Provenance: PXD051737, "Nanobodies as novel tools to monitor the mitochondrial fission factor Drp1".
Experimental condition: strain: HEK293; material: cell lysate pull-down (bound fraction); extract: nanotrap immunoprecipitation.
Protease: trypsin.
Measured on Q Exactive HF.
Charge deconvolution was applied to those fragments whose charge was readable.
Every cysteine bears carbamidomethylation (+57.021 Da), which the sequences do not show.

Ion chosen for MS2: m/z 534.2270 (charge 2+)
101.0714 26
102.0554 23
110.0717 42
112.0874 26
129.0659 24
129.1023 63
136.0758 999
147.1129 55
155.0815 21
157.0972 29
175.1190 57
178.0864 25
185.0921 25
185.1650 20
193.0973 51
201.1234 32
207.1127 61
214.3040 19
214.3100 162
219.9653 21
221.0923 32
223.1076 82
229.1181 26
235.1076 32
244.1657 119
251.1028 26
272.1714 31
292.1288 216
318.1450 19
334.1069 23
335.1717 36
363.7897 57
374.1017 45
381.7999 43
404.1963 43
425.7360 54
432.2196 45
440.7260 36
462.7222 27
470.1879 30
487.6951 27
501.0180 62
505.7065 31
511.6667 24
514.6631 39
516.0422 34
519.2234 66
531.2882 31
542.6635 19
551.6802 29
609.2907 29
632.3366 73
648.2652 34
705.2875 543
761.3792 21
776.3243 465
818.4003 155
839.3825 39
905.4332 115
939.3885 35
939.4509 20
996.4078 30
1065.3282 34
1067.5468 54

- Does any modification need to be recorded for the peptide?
  No, none to report.

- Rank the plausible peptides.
  AGYAGEDCPK
P(correct): 0.99

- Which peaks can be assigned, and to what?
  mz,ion
147.1129,y1
244.1657,y2
404.1963,y3
519.2234,y4
648.2652,y5
705.2875,y6
776.3243,y7
939.3885,y8
996.4078,y9
129.0659,b2
292.1288,b3
129.1023,y1-H2O
101.0714,a2
193.0973,internal GY-CO
207.1127,internal YA-CO
221.0923,internal GY
235.1076,internal YA
102.0554,E immonium
136.0758,Y immonium

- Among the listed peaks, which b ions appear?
  b2 and b3.

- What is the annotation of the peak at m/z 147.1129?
  m/z 147.1129 is labelled y1, which refers to the last residue (K), charge 1+.